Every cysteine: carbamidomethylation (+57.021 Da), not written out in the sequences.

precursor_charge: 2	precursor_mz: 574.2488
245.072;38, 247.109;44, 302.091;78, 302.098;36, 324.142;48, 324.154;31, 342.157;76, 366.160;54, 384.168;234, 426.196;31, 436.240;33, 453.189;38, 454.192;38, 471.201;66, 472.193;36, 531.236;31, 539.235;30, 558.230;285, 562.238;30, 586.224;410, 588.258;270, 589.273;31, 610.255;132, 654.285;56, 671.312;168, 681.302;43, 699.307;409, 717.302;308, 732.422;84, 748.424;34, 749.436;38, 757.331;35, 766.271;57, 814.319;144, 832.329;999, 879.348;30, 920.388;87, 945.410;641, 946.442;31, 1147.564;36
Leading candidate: AMIDEGFHPM - 99%
Mods: none
Mass error: -0.7 ppm
Cleavages seen: 7 of 9
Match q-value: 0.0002
Species: Caulobacter vibrioides
Fragment assignments: 247.109: y2 | 302.098: int. DEG | 342.157: int. GFH | 366.160: y3-H2O | 384.168: y3 | 471.201: int. EGFH | 531.236: y4 | 588.258: y5 | 717.302: y6 | 814.319: y7-H2O | 832.329: y7 | 945.410: y8

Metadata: The sample under study is from Caulobacter vibrioides NA1000. Sample conditions: strain: NA1000; material: whole cells. Proteins were subjected to digestion with trypsin. Instrument for these spectra: timsTOF Pro.